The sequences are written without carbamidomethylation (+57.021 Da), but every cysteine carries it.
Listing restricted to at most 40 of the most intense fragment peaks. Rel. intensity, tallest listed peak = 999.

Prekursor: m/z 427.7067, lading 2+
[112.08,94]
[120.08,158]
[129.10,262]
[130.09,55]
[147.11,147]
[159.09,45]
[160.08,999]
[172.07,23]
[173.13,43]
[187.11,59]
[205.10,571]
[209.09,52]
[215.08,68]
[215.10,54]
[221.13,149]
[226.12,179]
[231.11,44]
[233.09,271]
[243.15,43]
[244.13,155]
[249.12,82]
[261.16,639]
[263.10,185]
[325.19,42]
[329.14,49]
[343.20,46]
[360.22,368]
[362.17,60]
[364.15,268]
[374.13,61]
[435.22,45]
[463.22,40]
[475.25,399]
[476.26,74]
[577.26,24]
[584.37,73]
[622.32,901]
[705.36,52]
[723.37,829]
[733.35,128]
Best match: MTFDVNK
Estimated confidence: high, 99%
Formula: C37H59N9O12S
Precursor error: -1.8 ppm
Backbone bonds with an ion: 6 of 6
From protein: Solute carrier family 15 member 1 (SLC15A1, P46059)
Protein positions: 428-434
Observed mass: 853.399 Da
Peak labels: 120.08 immonium F; 129.10 y1-H2O; 130.09 y1-NH3; 147.11 y1; 187.11 int. DV-CO; 205.10 a2; 215.08 b2-H2O; 215.10 int. DV; 221.13 int. TF-CO; 231.11 int. TF-H2O; 233.09 b2; 243.15 y2-H2O; 244.13 y2-NH3; 249.12 int. TF; 261.16 y2; 263.10 int. FD; 329.14 int. DVN; 343.20 y3-NH3; 360.22 y3; 362.17 int. FDV; 364.15 int. TFD; 463.22 int. TFDV; 475.25 y4; 622.32 y5; 705.36 y6-H2O; 723.37 y6

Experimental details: The biological source of the sample is Homo sapiens. Fragmentation was done with HCD.